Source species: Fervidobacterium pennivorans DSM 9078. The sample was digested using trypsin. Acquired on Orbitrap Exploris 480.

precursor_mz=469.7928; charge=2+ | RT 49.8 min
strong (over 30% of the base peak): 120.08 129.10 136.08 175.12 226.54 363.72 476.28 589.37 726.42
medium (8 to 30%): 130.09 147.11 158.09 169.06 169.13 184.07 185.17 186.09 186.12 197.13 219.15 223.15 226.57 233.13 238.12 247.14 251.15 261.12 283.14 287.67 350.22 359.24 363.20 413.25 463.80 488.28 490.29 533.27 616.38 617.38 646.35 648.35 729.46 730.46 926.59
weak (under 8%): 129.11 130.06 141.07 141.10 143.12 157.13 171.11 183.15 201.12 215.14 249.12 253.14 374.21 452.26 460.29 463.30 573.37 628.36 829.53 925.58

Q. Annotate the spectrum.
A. y(1)+ +R 175.12 | y(3)+ +ST 363.20 | y(4)+ +I 476.28 | y(5)+ +L 589.37 | y(6)+ +H 726.42 | y(6)++ 363.72 | y(7)++ +V 413.25 | b(3)+ +LVH 350.22 | b(4)+ +L 463.30 | y(1)-NH3+ 158.09 | a(2)+ 185.17 | imm R 129.11

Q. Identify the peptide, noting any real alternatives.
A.
- LVHLISTR (confidence 0.99)

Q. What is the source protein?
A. Nucleoside-diphosphate sugar epimerase (Ferpe_1332, H9UD16), residues 130 to 137.